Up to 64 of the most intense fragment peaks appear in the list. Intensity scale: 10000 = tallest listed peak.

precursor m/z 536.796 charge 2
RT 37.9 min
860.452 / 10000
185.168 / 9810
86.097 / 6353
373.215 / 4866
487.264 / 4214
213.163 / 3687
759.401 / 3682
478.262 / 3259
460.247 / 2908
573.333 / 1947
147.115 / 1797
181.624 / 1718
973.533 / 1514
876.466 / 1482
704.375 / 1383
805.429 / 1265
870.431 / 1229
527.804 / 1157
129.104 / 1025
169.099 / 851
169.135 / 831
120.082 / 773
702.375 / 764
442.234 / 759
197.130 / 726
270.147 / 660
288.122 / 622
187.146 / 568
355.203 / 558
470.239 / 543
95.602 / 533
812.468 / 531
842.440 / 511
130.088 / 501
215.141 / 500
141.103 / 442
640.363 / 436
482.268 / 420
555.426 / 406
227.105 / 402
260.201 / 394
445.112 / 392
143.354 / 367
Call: VLTGEISPEK, 0.99
Molecular formula: C47H81N11O17
Theoretical neutral mass: 1071.5812 Da
Explained intensity: 76%
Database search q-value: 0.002
Protein match: Transcription elongation factor TFIIS (TFIIS, Q9ZVH8)
Taxon: Arabidopsis thaliana
Assignments:
860.452  y8
185.168  a2
86.097  immonium L/I
373.215  y3
213.163  b2
759.401  y7
478.262  y9-H2O++
460.247  y4
573.333  y5
147.115  y1
973.533  y9
527.804  prec-H2O++
129.104  y1-H2O
702.375  y6
442.234  y4-H2O
197.130  internal LT-H2O
288.122  internal TGE
187.146  internal LT-CO
355.203  y3-H2O
842.440  y8-H2O
130.088  y1-NH3
215.141  internal LT
482.268  b5-H2O
227.105  internal PE

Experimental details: The sample was taken from Arabidopsis thaliana. Sample conditions: genotype: DCS1 overexpression (YFP tag); treatment: immunoprecipitation bait DCS1 (YFP tag). Protease used: trypsin. How were the spectra acquired? On Orbitrap Fusion, using HCD.